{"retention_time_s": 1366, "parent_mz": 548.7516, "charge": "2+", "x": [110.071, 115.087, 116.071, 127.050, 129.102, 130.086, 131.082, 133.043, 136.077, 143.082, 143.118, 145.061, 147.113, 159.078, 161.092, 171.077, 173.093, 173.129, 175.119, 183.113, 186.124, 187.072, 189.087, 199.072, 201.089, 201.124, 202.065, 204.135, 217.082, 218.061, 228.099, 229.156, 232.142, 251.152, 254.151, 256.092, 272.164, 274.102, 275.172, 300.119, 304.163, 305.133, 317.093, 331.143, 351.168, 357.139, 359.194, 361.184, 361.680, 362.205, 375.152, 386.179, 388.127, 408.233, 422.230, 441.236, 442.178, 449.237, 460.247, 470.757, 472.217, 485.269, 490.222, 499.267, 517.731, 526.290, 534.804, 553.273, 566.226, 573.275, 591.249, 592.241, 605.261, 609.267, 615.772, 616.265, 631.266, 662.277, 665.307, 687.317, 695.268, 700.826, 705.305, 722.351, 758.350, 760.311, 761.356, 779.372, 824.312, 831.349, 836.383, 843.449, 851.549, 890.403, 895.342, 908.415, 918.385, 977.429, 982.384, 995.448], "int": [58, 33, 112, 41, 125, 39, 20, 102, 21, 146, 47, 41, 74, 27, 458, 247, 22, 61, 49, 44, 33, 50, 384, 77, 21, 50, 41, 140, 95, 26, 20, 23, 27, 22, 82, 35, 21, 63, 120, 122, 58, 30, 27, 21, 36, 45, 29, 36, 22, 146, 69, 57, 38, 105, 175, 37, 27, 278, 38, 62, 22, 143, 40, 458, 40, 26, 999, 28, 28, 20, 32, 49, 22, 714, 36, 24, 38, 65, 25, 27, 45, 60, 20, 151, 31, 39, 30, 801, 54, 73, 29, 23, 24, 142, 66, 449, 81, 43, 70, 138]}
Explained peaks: 147.11 y1, 204.14 y2, 275.17 y3, 362.21 y4, 449.24 y5, 609.27 y6, 722.35 y7, 361.68 y7++, 779.37 y8, 908.42 y9, 995.45 y10, 189.09 b2, 375.15 b4, 129.10 y1-H2O, 130.09 y1-NH3, 186.12 y2-H2O, 592.24 y6-NH3, 761.36 y8-H2O, 890.40 y9-H2O, 977.43 y10-H2O, 171.08 b2-H2O, 300.12 b3-H2O, 357.14 b4-H2O, 161.09 a2, 131.08 internal-SA-CO, 159.08 internal-SA, 187.07 internal-EG, 199.07 internal-SE-H2O, 217.08 internal-SE, 256.09 internal-SEG-H2O, 274.10 internal-SEG, 331.14 internal-GIC(cam), 133.04 imm. C(cam)
Peptide call: TSEGIC(cam)SSAGK
Estimated confidence: near certain
Modifications: carbamidomethylation on C6
Calculated monoisotopic mass: 1095.4866 Da
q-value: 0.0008
From protein: Complement C3 (c3a.5, A0A8M3ALC4)
Order not shown by the fragments: none

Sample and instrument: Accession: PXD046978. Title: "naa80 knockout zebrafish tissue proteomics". Source species: Danio rerio. Recorded for this sample: material: gut; genotype: wild type. Peptides were generated by digestion with trypsin. The instrument was Orbitrap Exploris 480, and the fragmentation method was HCD.